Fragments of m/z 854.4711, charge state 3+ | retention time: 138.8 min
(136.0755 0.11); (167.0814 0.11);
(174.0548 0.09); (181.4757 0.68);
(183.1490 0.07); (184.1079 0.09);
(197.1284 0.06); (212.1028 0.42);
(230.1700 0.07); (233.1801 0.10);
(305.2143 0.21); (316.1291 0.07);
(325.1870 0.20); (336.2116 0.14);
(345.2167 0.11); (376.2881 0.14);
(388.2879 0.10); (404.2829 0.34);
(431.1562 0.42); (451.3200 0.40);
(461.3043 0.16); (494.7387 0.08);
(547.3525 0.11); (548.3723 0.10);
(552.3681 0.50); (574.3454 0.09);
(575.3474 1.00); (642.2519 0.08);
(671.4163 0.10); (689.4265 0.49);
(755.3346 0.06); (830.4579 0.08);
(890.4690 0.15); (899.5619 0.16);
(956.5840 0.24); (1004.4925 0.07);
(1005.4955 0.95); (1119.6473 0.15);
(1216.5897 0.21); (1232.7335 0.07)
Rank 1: [TMTpro]-VGNPW[Dioxidation]DPNILYGPLHTK[TMTpro] (fairly confident)
Calculated monoisotopic mass: 2560.3935 Da
Protein: Alpha-aminoadipic semialdehyde dehydrogenase (Aldh7a1, Q9DBF1)
Species: Mus musculus
Stretches of unproven order: P4-W5, P7-N8, P13-L14
Labelled peaks:
(136.0755 0.11) immonium Y; (167.0814 0.11) unknown;
(174.0548 0.09) unknown; (181.4757 0.68) unknown;
(183.1490 0.07) unknown; (184.1079 0.09) NP-CO internal;
(197.1284 0.06) unknown; (212.1028 0.42) NP internal;
(230.1700 0.07) unknown; (233.1801 0.10) unknown;
(305.2143 0.21) intact tag; (316.1291 0.07) PW[Dioxidation] internal;
(325.1870 0.20) PNI internal; (336.2116 0.14) y(3)-H2O^2+;
(345.2167 0.11) y(3)^2+; (376.2881 0.14) a(1);
(388.2879 0.10) unknown; (404.2829 0.34) b(1);
(431.1562 0.42) PW[Dioxidation]D internal; (451.3200 0.40) y(1);
(461.3043 0.16) b(2); (494.7387 0.08) unknown;
(547.3525 0.11) a(3); (548.3723 0.10) unknown;
(552.3681 0.50) y(2); (574.3454 0.09) unknown;
(575.3474 1.00) b(3); (642.2519 0.08) PW[Dioxidation]DPN internal;
(671.4163 0.10) y(3)-H2O; (689.4265 0.49) y(3);
(755.3346 0.06) PW[Dioxidation]DPNI internal; (830.4579 0.08) unknown;
(890.4690 0.15) b(5); (899.5619 0.16) y(5);
(956.5840 0.24) y(6); (1004.4925 0.07) unknown;
(1005.4955 0.95) b(6); (1119.6473 0.15) y(7);
(1216.5897 0.21) b(8); (1232.7335 0.07) y(8)

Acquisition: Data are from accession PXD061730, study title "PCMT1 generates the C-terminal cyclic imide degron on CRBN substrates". Species in the dataset: Homo sapiens and Mus musculus. Urea lysis, reduction and alkylation, methanol-chloroform precipitation, Lys-C/trypsin digestion, TMTpro 16-plex labelling, high-pH reverse-phase fractionation into 20 pooled fractions, LC-MS/MS on an Orbitrap Eclipse. The sample: run type: fraction series; material: hippocampus; tmt channels: wild type and Crbn knockout mice (4 each); fraction: 7. Enzymatic digestion was performed using trypsin. Mass spectrometer: Orbitrap Eclipse. Fragmentation method: HCD.